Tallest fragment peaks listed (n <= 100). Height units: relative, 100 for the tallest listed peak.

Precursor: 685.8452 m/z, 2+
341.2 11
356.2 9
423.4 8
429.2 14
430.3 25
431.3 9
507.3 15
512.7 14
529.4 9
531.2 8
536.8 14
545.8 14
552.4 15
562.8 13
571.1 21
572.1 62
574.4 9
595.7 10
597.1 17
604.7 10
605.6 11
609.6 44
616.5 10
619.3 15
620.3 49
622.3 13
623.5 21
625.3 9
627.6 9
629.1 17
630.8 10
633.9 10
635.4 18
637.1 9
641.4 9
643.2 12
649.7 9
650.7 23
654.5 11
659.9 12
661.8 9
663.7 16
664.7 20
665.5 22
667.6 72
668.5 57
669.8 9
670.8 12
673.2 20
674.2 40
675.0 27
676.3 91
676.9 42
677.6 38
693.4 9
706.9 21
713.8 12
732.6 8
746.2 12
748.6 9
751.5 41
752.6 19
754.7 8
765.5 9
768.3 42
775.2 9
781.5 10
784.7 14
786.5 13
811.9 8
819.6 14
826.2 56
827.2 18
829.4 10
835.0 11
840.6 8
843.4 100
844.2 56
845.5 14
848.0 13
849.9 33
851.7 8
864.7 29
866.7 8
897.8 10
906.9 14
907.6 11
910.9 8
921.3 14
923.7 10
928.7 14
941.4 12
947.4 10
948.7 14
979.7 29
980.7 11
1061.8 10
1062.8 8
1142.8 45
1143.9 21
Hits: {"DIYDIQAEIYK": "near certain"}
PTMs: none; Calculated mass: 1369.6765 Da; Intensity explained: 23%
Fragment assignments:
- y(3), 423.4
- b(4), 507.3
- y(4), 552.4
- y(9)²⁺, 572.1
- b(5), 620.3
- y(5), 623.5
- prec-H2O²⁺, 676.9
- b(6), 748.6
- y(6), 751.5
- y(6) isotope, 752.6
- b(7), 819.6
- y(7), 864.7
- b(8), 948.7
- y(8), 979.7
- y(8) isotope, 980.7
- b(9), 1061.8
- b(9) isotope, 1062.8
- y(9), 1142.8
- y(9) isotope, 1143.9

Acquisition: Biological source: Selaginella moellendorffii. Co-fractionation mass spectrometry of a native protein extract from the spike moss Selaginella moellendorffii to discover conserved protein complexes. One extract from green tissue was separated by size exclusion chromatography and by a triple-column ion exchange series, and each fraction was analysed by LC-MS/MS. Conditions of this sample: run type: fraction series; material: green tissue; extract: native protein extract, size exclusion chromatography; fraction: SEC fraction 05. Digestion was done with trypsin. Instrument of acquisition: Orbitrap Fusion Lumos. Low-resolution MS/MS; allow 0.5 m/z on fragment masses.